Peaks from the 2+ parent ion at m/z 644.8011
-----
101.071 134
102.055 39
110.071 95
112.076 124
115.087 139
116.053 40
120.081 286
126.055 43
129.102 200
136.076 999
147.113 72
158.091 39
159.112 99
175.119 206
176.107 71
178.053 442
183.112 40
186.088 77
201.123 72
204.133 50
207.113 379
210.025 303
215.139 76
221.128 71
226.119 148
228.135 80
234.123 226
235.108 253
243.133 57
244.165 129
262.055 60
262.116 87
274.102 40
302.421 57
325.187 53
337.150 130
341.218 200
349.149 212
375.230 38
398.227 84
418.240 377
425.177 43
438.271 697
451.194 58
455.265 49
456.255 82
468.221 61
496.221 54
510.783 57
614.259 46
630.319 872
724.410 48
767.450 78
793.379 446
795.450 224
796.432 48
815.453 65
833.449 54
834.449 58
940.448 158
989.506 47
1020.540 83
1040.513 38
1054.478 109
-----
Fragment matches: 175.12 -> y1, 418.24 -> y4, 630.32 -> y6, 793.38 -> y7, 940.45 -> y8, 1054.48 -> y9, 235.11 -> b2, 349.15 -> b3, 496.22 -> b4, 158.09 -> y1-NH3, 207.11 -> a2, 468.22 -> a4, 186.09 -> internal AN, 234.12 -> internal NF-CO, 262.12 -> internal NF, 425.18 -> internal NFY, 120.08 -> imm. F, 136.08 -> imm. Y
Assignment: YANFYPDGVSR - 99%
Monoisotopic mass: 1287.5884 Da | Backbone bonds with an ion: 6 of 10 | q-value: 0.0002 | Residues the ladder does not order: Y1-A2, P6-D7, G8-S10

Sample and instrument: The proteins were cleaved with trypsin. Data were collected on Orbitrap Fusion. Fragments with a clear isotope pattern were recalculated as singly charged ions.